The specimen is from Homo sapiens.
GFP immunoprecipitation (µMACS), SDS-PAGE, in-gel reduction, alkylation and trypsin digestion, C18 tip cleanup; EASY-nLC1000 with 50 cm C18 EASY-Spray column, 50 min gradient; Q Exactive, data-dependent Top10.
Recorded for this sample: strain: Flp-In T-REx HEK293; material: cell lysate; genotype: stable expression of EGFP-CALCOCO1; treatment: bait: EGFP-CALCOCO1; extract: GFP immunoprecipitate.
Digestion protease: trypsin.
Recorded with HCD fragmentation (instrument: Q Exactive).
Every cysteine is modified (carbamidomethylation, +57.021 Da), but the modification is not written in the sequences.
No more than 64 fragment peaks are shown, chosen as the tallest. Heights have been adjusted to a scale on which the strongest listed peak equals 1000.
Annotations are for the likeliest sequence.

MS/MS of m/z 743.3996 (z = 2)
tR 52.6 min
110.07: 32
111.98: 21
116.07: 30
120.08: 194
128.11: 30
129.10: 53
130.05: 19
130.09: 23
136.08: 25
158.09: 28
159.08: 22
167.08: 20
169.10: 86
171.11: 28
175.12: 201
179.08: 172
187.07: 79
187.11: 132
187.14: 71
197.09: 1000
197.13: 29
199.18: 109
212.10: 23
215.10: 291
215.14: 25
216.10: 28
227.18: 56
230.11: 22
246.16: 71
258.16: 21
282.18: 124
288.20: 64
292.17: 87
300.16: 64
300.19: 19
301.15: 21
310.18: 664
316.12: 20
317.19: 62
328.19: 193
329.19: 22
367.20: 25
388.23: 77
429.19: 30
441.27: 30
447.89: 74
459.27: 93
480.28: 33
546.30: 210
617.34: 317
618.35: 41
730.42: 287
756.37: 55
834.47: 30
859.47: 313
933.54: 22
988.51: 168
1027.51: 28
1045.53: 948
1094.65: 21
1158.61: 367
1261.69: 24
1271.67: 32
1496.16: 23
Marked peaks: 175.12 is y1 | 246.16 is y2 | 317.19 is y3 | 388.23 is y4 | 459.27 is y5 | 546.30 is y6 | 617.34 is y7 | 730.42 is y8 | 859.47 is y9 | 988.51 is y10 | 1045.53 is y11 | 1158.61 is y12 | 215.10 is b2 | 328.19 is b3 | 441.27 is b4 | 756.37 is b7 | 158.09 is y1-NH3 | 1027.51 is y11-H2O | 197.09 is b2-H2O | 310.18 is b3-H2O | 480.28 is b5-H2O | 187.11 is a2 | 300.19 is a3 | 159.08 is int(AS) | 171.11 is int(LG) | 187.07 is int(GE) | 187.14 is int(TL-CO) | 197.13 is int(TL-H2O) | 199.18 is int(LL-CO) | 212.10 is int(ASA-H2O) | 215.14 is int(TL) | 227.18 is int(LL) | 230.11 is int(ASA) | 300.16 is int(LGE) | 301.15 is int(ASAA) | 316.12 is int(GEE)
Top candidate: [+42.0106]-ATLLGEELASAAAAR, moderate